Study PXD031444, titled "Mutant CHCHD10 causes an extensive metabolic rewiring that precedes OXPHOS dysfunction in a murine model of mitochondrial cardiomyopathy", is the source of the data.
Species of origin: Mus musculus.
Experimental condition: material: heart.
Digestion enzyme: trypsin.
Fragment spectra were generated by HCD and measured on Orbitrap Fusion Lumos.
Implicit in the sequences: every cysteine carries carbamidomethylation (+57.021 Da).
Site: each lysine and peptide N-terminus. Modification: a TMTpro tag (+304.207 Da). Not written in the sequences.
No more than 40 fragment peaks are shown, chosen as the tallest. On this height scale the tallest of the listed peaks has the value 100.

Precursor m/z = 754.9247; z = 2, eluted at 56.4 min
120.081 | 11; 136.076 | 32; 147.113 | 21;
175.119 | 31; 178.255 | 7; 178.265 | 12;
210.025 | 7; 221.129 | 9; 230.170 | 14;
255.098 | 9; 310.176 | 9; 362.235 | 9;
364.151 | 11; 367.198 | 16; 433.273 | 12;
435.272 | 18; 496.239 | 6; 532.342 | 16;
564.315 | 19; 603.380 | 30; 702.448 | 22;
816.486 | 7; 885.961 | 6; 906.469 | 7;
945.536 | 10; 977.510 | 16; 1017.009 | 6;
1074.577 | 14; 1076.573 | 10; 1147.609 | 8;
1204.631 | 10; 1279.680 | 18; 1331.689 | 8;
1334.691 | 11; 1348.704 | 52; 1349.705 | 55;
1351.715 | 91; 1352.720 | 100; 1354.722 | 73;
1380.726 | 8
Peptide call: GAVAVNEEFLR
Conf.: 99%
Modified residues: only the fixed ones; Formula: C61[13C]7H110N16[15N]2O20; Precursor error: +1.9 ppm; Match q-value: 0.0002
Ion assignments:
imm. F 120.081
y1 175.119
b1 362.235
b2 433.273
y3 435.272
b3 532.342
y4 564.315
b4 603.380
b5 702.448
b6 816.486
y7 906.469
b7 945.536
y8 977.510
b8 1074.577
y9 1076.573
y10 1147.609